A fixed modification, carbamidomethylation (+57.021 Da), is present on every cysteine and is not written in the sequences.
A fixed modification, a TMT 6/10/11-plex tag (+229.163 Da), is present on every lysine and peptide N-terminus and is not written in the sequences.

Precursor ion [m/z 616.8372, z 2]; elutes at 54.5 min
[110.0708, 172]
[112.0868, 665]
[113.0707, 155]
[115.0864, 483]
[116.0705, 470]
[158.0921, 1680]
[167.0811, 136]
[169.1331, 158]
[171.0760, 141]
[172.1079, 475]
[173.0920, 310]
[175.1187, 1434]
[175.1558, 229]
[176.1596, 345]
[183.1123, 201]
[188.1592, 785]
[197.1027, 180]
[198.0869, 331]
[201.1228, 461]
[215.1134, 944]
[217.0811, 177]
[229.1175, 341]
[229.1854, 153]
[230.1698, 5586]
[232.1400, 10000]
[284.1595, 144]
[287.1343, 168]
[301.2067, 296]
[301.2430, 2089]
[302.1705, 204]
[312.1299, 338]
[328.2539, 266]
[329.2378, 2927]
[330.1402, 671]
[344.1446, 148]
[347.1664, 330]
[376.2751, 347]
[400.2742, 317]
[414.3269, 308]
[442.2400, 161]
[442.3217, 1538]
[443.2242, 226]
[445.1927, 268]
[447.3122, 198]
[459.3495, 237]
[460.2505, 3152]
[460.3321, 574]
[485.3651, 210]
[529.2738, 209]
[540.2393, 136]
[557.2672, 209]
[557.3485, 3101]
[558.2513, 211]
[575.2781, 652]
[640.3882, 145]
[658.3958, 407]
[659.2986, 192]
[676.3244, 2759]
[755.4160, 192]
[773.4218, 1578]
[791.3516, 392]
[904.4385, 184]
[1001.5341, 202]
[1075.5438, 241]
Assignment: VCAVNEVGR
P(correct): 55%
Could also be: SVLEDSTPR - 10%
Ions assigned for the first candidate:
112.0868,immonium R-NH3
158.0921,y1-NH3
175.1187,y1
201.1228,internal EV-CO
215.1134,y2-NH3
229.1175,internal EV
230.1698,intact tag
232.1400,y2
301.2430,a1
329.2378,b1
442.2400,y4-H2O
443.2242,y4-NH3
460.2505,y4
557.2672,y5-NH3
773.4218,b5
1001.5341,b7

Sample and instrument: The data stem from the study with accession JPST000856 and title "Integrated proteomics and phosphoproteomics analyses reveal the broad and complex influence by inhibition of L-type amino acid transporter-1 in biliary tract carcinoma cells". The sample was sourced from Homo sapiens. Sample details: strain: KKU-100; material: biliary tract cancer cells; extract: IMAC phosphopeptide enrichment. Enzyme used for proteolysis: trypsin. Instrument = Q Exactive.